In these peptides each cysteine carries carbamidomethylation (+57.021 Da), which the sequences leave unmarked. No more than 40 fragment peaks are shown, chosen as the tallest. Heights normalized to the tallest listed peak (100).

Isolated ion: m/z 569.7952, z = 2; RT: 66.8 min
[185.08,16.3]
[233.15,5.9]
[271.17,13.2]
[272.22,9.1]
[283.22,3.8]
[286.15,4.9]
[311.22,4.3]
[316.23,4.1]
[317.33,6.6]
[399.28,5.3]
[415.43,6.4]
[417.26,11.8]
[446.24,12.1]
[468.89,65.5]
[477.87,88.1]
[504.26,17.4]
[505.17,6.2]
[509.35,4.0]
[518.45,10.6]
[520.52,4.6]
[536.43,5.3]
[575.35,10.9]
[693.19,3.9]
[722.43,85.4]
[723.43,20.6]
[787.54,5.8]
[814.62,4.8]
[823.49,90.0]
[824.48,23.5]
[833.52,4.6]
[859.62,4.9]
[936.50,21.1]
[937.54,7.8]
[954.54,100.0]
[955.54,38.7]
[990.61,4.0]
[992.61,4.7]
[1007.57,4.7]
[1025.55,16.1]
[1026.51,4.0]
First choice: LAMTFEEVAK (0.99)
Calculated monoisotopic mass: 1137.5740 Da
Mass error: +1.6 ppm
Matched intensity: 86%
Backbone bonds with an ion: 8 of 9
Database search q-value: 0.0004
Protein: L-ribulose-5-phosphate 4-epimerase (araD, Q600L6)
Protein positions: 193-202
Species: Mesomycoplasma hyopneumoniae
Neutral mass: 1137.576 Da
Peak assignments: 954.54 y8; 823.49 y7; 477.87 y8 2+; 722.43 y6; 468.89 y8-H2O 2+; 955.54 y8 isotope; 824.48 y7 isotope; 936.50 y8-H2O; 723.43 y6 isotope; 504.26 y9-H2O 2+; 185.08 b2; 1025.55 y9; 446.24 y4; 417.26 b4; 575.35 y5; 317.33 y3; 399.28 b4-H2O; 536.43 a5; 1007.57 y9-H2O; 992.61 b9; 316.23 b3; 1026.51 y9 isotope

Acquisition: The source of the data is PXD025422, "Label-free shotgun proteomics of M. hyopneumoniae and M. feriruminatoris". Species listed for the study: Mesomycoplasma hyopneumoniae 232 and Mycoplasma feriruminatoris. Proteins were subjected to digestion with trypsin. Run on LTQ Orbitrap Velos, fragmented with CID. The fragment scans are low resolution (about ±0.5 m/z).